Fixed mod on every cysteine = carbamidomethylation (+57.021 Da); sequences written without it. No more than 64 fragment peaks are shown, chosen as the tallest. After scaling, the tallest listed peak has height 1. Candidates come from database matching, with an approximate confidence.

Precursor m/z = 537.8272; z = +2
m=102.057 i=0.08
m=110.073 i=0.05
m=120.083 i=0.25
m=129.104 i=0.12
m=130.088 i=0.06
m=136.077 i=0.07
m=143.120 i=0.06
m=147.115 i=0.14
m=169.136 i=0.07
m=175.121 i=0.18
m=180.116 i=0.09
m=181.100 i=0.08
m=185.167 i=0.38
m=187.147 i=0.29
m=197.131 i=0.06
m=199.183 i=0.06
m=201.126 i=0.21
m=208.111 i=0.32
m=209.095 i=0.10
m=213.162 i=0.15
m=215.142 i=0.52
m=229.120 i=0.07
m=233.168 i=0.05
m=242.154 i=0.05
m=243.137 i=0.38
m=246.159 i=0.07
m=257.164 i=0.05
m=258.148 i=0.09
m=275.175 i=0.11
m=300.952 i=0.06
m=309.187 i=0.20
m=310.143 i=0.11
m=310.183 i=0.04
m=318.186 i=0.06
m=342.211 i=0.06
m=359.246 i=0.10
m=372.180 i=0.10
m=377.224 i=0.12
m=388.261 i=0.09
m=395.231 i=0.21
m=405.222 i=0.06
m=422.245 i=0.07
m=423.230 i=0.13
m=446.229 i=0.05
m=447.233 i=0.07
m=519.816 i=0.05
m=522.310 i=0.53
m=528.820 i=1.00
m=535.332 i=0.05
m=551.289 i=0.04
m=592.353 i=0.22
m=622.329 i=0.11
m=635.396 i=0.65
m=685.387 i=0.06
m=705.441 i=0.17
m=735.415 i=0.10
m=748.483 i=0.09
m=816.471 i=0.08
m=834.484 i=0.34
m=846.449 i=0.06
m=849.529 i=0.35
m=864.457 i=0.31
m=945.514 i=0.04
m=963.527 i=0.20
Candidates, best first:
  QPTIIYLAR	0.99
Elemental formula: C50H83N13O13
Monoisotopic mass: 1073.6233 Da
Error: +15.4 ppm
Share of listed intensity explained: 37%
Cleavages seen: 7 of 8
Source protein: Histidine phosphatase family protein (RAK27_10075, A0AAW9JU06)
Measured neutral mass: 1073.640 Da
Residues the ladder does not order: Q1-P2
Marked peaks: p-H2O²⁺ 528.820, y5 635.396, y4 522.310, y7 849.529, b2-H2O 208.111, y1 175.121, b4-NH3 423.230, b3-NH3 310.143, y3 359.246, b2-NH3 209.095, y6 748.483, y2 246.159, b4-H2O 422.245, Imm-Y 136.077, b5-H2O 535.332
Looks chimeric with: IVELAEGFAK, 2+, precursor 538.81. Ions: y1 147.115, b2 213.162, y5 551.289, y6 622.329, y7 735.415, y8 864.457, y9 963.527

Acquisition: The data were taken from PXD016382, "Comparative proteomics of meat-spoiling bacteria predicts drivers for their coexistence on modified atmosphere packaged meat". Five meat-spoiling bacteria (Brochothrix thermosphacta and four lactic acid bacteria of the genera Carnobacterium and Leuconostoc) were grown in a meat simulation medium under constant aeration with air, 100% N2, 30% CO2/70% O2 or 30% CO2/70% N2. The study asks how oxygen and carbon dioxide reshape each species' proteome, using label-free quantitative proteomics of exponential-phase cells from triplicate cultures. Sample conditions: material: bacterial cells; medium: meat simulation medium; time: exponential growth phase. Digestion was done with trypsin. Instrument: Q Exactive HF-X; fragmentation: HCD.